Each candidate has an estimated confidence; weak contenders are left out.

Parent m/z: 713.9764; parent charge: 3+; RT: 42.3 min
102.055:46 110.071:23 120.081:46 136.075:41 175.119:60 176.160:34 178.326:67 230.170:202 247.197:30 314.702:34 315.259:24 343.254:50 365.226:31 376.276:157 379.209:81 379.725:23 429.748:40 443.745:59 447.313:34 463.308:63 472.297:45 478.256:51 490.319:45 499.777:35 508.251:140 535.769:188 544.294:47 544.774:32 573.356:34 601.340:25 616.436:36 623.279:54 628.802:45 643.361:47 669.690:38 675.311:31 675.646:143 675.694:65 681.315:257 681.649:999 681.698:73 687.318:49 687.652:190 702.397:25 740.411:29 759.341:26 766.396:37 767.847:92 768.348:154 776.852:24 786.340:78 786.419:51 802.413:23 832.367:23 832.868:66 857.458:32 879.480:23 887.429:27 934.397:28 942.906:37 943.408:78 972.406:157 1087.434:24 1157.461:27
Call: [+229.1629]-IEREES[+79.9663]DGEYDEFGR, probability 99%
PTMs: a TMT 6/10/11-plex tag on the N-terminus and phosphorylation on S6
Molecular formula: C84[13C]4H132N22[15N]O37P
Calculated monoisotopic mass: 2138.8997 Da
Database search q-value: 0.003
Source protein: Zinc finger Ran-binding domain-containing protein 2 (Zranb2, Q9R020)
Residues: 115-129
Neutral mass: 2138.907 Da
Order not fixed by the main ion series: G8-E9, F13-G14
Matched peaks: 102.055 immonium E, 120.081 immonium F, 136.075 immonium Y, 175.119 y1, 230.170 tag ion, 314.702 b3++, 315.259 a1, 343.254 b1, 379.209 y3, 443.745 b5++, 472.297 b2, 478.256 b6-H3PO4++, 508.251 y4, 535.769 b7-H3PO4++, 623.279 y5, 628.802 b9-H3PO4++, 681.315 prec-H3PO4+++, 740.411 b4-NH3, 767.847 b11-H3PO4++, 768.348 b11-H3PO4++ isotope, 786.340 y6, 832.367 b12-H3PO4++, 972.406 y8, 1087.434 y9

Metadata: The analysed material came from Mus musculus. The sample: strain: C57BL/6J; material: quadriceps muscle; extract: TiO2 phosphopeptide enrichment (acetyl-lysine flow-through); sex: male; mixed groups: young, aged, aged + Corylin, pooled reference. Proteolysis: trypsin. Run on Orbitrap Fusion Lumos.